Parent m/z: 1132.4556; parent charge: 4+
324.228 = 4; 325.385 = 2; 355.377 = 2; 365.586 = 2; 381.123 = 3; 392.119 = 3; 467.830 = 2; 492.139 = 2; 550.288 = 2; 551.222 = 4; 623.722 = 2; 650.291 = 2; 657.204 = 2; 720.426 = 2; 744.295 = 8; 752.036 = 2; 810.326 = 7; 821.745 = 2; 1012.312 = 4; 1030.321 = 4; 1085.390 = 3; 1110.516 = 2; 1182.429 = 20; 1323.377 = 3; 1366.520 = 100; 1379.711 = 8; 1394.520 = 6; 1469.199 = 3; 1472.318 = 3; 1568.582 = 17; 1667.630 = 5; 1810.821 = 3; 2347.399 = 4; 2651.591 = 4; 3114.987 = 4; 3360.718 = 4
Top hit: GYC[Carbamidomethyl]SEDC[Carbamidomethyl]SAPDGSC[Carbamidomethyl]NLFC[Carbamidomethyl]VDEPLLLATEPSPC[Carbamidomethyl]DC[Carbamidomethyl]VTC[Carbamidomethyl]DR, tentative, 60%
Assigned peaks:
int PLL: 324.228
b(3): 381.123
int C[Carbamidomethyl]SED: 492.139
y(4): 551.222
y(5): 650.291
y(6): 810.326
b(9)-H2O: 1012.312
b(9): 1030.321
y(8): 1085.390
y(9): 1182.429
y(11): 1366.520
y(14): 1667.630

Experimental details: Derived from Schistosoma mansoni. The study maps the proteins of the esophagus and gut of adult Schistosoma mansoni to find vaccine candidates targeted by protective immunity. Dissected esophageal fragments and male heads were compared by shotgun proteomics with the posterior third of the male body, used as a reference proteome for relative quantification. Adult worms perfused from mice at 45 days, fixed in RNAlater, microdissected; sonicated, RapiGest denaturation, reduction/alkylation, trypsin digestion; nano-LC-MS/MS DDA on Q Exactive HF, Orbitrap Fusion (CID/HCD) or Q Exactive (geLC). Experimental condition: material: esophageal fragment; time: adult, 45 days after mouse infection. The protease here was trypsin.